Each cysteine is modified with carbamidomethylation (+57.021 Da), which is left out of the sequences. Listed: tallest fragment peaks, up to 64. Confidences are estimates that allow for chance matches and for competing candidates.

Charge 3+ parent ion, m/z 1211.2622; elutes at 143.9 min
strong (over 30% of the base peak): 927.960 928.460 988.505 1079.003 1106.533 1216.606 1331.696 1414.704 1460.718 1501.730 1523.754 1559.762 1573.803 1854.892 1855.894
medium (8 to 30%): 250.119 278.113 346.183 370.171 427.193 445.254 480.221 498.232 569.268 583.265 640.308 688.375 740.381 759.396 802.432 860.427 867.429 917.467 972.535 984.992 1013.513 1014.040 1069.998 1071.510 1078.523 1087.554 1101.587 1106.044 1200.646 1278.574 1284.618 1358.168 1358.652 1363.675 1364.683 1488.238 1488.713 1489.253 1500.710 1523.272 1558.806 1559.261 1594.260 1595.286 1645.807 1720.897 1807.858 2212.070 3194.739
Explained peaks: 346.183 (y3); 427.193 (b6-H2O); 445.254 (y4); 498.232 (b7-H2O); 569.268 (b8-H2O); 640.308 (b9-H2O); 759.396 (y7); 860.427 (y8); 917.467 (y9); 927.960 (y17++); 928.460 (y17++ 13C); 988.505 (y10); 1101.587 (y11); 1106.044 (y21++); 1216.606 (y12); 1284.618 (y24-NH3++); 1358.168 (b27++); 1363.675 (y13); 1364.683 (y13 13C); 1460.718 (b16-H2O); 1500.710 (y14); 1523.272 (y28++); 1594.260 (b32++); 1854.892 (y17); 1855.894 (y17 13C)
Top candidate: GAGSATAAAFLEQFVGEGIPWAHFDIAGTGWAVGNR 90%
Modifications: none
Calculated monoisotopic mass: 3630.7644 Da
Precursor error: +0.1 ppm
Bond coverage: 13 of 35
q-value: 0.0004
Source protein: Probable cytosol aminopeptidase (pepA, Q6MH10)
Precursor neutral mass: 3630.765 Da
Residues the ladder does not order: G1-A8, A9-V15, G16-I19, P20-A22, G30-A32, G34-R36

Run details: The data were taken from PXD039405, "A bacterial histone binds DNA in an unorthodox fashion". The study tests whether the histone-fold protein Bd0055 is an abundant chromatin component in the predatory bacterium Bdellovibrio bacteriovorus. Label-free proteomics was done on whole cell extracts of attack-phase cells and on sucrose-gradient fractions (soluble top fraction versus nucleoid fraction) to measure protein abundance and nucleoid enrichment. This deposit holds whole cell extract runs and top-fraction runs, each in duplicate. Experimental condition: organism: Bdellovibrio bacteriovorus; material: cells; extract: whole cell extract; method: Q Exactive, HCD, 120 min gradient. Proteins were subjected to digestion with trypsin. The peptide ions were fragmented by HCD.